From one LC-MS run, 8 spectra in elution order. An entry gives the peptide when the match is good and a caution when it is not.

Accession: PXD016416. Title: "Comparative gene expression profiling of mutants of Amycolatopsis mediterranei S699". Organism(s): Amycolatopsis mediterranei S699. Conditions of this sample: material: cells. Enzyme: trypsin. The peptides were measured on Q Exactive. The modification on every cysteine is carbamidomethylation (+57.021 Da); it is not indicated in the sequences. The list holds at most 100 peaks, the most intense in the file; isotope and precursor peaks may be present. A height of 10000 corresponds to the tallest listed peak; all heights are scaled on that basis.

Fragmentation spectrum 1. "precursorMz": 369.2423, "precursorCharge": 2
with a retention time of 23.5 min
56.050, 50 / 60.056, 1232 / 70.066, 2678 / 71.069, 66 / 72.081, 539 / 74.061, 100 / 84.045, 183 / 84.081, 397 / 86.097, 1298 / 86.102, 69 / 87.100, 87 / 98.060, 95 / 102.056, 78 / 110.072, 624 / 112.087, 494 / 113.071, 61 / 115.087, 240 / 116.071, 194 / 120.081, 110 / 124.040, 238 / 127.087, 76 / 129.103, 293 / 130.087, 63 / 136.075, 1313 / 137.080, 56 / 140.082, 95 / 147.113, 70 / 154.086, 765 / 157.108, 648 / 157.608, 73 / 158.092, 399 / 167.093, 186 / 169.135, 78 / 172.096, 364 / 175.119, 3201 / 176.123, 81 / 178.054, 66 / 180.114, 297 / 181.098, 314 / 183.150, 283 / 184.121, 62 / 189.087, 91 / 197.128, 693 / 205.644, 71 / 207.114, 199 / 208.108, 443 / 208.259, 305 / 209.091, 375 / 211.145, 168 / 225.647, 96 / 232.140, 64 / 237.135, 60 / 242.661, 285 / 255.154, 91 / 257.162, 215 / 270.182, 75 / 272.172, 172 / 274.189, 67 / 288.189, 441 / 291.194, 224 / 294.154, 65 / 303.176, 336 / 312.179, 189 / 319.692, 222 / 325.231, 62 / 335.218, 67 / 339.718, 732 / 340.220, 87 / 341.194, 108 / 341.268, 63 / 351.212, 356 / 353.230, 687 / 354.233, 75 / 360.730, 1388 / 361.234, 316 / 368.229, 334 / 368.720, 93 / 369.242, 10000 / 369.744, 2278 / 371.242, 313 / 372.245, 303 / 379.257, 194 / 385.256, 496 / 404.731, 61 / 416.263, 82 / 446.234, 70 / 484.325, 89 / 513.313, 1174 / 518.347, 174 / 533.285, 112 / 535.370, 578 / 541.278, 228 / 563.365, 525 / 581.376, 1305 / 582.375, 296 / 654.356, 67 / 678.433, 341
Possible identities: no reliable match
Precursor neutral mass: 736.470 Da

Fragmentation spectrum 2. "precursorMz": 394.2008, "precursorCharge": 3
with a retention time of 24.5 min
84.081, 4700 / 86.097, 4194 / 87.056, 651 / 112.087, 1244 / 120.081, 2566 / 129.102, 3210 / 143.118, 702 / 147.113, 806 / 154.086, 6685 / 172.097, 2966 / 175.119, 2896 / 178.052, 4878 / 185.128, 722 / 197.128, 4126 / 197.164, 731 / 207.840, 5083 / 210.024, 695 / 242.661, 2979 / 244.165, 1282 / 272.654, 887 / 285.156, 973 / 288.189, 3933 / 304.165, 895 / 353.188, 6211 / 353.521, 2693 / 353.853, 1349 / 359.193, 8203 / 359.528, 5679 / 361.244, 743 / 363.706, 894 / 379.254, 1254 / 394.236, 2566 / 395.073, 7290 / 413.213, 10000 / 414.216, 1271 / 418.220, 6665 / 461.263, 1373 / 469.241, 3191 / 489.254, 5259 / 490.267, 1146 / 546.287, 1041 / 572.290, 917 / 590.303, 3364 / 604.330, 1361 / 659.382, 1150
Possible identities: no confident match
Precursor neutral mass: 1179.581 Da

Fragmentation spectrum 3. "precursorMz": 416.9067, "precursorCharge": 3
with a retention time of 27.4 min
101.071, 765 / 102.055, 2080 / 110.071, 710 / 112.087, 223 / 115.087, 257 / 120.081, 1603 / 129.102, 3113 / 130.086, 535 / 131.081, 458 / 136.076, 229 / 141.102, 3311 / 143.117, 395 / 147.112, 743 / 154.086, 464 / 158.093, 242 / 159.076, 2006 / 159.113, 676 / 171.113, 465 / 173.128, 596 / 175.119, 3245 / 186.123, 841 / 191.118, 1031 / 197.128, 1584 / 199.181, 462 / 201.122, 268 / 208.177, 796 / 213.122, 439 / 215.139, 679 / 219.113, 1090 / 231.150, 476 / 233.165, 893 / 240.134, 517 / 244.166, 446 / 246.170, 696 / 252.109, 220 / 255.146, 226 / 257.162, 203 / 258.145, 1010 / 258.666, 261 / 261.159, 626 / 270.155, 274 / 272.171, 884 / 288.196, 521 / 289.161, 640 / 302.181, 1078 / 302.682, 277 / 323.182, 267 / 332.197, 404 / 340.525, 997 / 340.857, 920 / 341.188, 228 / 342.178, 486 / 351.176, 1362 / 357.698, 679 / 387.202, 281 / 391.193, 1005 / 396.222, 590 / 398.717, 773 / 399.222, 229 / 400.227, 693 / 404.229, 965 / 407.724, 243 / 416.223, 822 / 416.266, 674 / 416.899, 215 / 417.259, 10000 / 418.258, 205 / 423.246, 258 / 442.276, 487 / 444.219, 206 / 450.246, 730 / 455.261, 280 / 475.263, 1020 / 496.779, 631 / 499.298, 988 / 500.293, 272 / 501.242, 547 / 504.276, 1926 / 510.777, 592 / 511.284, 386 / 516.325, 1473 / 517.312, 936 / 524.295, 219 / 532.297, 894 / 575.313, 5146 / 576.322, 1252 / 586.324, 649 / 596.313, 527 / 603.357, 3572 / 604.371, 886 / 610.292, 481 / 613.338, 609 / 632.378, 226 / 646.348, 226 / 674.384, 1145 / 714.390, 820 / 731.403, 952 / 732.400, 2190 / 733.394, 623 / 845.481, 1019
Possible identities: not identified
Precursor neutral mass: 1247.698 Da
Several fragments fit a peptide of similar m/z: TGVALTDR [z=2] - b2 = 159.076 | y1 = 175.119 | b3 = 258.145 | y3 = 391.193 | y4 = 504.276 | y5 = 575.313 | y6 = 674.384 | y7 = 731.403

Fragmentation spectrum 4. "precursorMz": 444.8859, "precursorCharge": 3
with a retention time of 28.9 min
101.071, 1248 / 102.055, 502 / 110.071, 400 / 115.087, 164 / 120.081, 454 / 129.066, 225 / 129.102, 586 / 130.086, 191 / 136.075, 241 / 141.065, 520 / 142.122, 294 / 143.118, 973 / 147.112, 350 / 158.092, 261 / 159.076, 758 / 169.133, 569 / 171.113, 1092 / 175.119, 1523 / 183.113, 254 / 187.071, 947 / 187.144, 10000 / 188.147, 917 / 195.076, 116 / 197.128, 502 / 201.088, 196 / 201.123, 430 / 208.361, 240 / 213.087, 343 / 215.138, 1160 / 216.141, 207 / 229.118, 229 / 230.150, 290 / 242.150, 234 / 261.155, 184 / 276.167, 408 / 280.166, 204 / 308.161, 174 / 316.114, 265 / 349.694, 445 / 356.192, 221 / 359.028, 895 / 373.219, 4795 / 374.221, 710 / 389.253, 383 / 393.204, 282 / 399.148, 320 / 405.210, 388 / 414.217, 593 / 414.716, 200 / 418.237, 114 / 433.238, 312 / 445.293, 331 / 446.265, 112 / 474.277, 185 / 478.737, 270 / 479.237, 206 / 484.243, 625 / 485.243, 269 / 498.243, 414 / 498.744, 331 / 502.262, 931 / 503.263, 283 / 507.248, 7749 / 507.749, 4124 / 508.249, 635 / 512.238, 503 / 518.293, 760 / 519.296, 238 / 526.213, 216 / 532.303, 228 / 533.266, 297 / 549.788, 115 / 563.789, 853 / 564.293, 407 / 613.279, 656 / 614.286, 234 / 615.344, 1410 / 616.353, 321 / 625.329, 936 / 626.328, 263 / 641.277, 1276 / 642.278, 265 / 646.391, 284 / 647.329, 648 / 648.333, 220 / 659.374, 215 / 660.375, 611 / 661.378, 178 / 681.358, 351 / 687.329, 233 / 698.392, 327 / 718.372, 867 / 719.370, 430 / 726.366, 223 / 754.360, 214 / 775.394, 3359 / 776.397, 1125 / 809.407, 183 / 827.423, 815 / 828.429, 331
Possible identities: unidentified
Precursor neutral mass: 1331.636 Da
Several fragments fit a peptide of similar m/z: LGAEEITR [z=2] - b2 = 171.113 | y1 = 175.119 | b3 = 242.150 | y2 = 276.167 | y3 = 389.253 | y4 = 518.293 | y6 = 718.372 | y7 = 775.394

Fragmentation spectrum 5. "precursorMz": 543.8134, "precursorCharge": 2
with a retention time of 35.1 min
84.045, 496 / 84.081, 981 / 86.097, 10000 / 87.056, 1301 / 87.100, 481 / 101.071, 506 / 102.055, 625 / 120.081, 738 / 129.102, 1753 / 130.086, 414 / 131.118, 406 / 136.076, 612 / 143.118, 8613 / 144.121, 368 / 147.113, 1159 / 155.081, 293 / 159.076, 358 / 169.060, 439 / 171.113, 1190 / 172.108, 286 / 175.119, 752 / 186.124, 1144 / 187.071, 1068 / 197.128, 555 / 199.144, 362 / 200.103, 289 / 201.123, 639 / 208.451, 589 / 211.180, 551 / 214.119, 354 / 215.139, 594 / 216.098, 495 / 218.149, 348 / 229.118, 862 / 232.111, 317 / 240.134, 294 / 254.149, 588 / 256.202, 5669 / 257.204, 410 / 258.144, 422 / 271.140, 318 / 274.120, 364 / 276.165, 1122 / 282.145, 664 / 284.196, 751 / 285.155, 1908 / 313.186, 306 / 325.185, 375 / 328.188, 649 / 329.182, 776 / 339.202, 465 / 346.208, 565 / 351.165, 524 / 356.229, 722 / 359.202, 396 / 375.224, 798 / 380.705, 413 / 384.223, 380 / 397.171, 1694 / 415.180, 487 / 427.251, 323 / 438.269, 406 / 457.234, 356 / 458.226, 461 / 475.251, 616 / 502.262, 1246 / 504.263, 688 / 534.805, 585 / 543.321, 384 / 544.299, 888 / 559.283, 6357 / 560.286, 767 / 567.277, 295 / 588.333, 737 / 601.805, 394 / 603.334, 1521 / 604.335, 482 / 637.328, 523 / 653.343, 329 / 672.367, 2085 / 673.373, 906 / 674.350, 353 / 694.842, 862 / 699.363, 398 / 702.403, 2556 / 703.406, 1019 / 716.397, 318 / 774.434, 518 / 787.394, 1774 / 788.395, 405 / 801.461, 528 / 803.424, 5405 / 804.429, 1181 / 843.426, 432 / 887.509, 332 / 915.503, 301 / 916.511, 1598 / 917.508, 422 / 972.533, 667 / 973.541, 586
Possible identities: no confident match
Precursor neutral mass: 1085.612 Da
Several fragments fit a peptide of similar m/z: LGNVVVEVEK [z=2] - y1 = 147.113 | b2 = 171.113 | b3 = 285.155 | y3 = 375.224 | b4 = 384.223 | y4 = 504.263 | y5 = 603.334 | y6 = 702.403 | y9 = 972.533

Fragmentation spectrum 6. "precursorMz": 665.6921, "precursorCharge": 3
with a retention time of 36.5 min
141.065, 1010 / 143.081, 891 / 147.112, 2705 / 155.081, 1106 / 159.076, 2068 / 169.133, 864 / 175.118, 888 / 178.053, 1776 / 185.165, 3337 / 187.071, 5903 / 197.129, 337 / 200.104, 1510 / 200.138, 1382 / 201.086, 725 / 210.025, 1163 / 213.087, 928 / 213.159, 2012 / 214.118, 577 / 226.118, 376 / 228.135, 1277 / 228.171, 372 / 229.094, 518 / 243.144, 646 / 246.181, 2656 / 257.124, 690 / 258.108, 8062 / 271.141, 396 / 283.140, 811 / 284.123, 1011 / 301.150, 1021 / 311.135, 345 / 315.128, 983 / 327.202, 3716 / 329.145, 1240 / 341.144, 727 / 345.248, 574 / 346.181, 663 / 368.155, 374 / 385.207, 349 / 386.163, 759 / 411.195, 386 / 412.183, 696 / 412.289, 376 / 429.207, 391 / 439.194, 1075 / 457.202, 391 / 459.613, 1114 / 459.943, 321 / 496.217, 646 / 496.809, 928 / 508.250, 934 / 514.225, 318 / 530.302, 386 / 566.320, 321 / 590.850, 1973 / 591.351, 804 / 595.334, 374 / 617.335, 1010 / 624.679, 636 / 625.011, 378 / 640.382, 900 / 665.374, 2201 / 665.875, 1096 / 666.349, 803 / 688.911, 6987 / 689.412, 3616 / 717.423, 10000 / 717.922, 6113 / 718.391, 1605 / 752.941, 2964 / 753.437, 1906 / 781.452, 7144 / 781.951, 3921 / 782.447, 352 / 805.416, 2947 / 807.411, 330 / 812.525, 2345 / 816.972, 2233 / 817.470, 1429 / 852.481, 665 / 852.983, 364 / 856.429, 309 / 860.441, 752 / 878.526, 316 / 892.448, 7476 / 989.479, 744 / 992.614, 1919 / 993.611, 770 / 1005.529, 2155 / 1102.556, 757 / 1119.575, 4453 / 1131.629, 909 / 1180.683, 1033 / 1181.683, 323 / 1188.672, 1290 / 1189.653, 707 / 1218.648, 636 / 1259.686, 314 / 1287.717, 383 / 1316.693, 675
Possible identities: no confident match
Precursor neutral mass: 1994.054 Da
Several fragments fit a peptide of similar m/z: IVNLSSTSALGNR [z=2] - y1 = 175.118 | b2 = 213.159 | b3 = 327.202 | y3 = 346.181 | y5 = 530.302 | y6 = 617.335 | y8 = 805.416 | y9 = 892.448 | y10 = 1005.529 | y11 = 1119.575 | y12 = 1218.648

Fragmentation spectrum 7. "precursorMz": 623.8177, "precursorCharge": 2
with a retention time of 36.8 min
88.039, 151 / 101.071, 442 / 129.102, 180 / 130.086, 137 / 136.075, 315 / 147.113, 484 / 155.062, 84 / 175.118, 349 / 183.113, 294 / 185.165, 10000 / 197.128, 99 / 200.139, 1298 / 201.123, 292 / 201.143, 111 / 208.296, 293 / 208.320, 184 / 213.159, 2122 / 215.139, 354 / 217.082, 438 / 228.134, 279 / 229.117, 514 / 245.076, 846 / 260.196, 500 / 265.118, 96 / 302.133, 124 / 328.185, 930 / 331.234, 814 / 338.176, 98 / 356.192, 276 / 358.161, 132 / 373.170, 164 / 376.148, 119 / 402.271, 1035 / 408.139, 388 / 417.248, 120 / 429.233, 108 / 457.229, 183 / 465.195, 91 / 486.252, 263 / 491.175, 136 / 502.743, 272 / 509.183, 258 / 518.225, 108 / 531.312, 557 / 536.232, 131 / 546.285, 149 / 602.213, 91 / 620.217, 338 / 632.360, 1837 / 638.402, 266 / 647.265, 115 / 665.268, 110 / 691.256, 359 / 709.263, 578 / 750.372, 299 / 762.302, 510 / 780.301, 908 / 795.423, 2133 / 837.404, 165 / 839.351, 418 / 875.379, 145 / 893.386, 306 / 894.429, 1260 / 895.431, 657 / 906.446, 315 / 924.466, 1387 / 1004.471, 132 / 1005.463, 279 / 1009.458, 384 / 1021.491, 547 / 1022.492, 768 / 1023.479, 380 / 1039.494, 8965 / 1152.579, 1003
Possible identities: no confident match
Precursor neutral mass: 1245.621 Da

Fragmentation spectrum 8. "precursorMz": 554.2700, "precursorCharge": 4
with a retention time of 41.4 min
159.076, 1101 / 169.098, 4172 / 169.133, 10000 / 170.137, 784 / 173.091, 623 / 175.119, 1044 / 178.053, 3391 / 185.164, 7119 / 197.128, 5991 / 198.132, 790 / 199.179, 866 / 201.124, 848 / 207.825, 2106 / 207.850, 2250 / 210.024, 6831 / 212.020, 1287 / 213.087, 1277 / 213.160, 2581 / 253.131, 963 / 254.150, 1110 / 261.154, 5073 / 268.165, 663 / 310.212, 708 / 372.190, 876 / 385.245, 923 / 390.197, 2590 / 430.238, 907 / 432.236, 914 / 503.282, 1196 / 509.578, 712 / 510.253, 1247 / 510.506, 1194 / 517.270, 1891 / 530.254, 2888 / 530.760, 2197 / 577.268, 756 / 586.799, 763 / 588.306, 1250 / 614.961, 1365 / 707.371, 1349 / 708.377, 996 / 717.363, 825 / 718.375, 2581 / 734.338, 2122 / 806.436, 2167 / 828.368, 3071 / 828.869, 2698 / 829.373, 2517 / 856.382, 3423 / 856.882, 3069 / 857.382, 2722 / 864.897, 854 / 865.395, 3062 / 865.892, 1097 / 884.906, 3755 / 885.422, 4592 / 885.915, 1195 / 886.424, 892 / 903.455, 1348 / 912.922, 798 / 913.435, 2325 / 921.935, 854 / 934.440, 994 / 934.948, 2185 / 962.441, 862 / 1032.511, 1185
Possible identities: none found
Precursor neutral mass: 2213.051 Da